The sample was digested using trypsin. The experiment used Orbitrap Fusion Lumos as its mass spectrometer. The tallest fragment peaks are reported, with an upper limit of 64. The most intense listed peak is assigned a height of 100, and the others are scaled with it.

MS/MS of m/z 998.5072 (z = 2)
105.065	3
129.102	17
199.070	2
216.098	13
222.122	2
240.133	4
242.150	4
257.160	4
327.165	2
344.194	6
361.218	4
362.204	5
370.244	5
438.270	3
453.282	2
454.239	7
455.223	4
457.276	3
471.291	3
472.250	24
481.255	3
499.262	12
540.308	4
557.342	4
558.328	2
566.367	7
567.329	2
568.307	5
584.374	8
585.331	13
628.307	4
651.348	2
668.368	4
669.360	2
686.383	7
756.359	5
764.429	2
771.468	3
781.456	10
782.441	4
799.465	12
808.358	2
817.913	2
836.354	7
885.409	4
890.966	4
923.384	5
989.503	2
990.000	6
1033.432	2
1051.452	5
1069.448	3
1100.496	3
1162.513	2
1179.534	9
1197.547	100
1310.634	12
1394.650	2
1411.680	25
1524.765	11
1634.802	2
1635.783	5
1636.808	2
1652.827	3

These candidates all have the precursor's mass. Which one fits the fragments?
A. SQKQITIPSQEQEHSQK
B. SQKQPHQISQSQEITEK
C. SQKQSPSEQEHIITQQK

Answer: A, SQKQITIPSQEQEHSQK. Matches among the b and y ions: 20 for A, 6 for B and 6 for C.

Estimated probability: 0.99
Peak annotations: 362.204 is y3; 499.262 is y4; 628.307 is y5; 756.359 is y6; 885.409 is y7; 1100.496 is y9; 1197.547 is y10; 1310.634 is y11; 1411.680 is y12; 1524.765 is y13; 1652.827 is y14; 890.966 is y15++; 216.098 is b2; 344.194 is b3; 472.250 is b4; 585.331 is b5; 686.383 is b6; 799.465 is b7; 1634.802 is b14; 817.913 is b14++; 129.102 is y1-H2O; 257.160 is y2-H2O; 481.255 is y4-H2O; 1179.534 is y10-H2O; 1394.650 is y12-NH3; 1635.783 is y14-NH3; 199.070 is b2-NH3; 327.165 is b3-NH3; 454.239 is b4-H2O; 455.223 is b4-NH3; 567.329 is b5-H2O; 568.307 is b5-NH3; 668.368 is b6-H2O; 669.360 is b6-NH3; 781.456 is b7-H2O; 782.441 is b7-NH3; 557.342 is a5; 771.468 is a7; 989.503 is p-H2O++; 990.000 is p-NH3++; 242.150 is QI internal; 370.244 is KQI internal; 471.291 is KQIT internal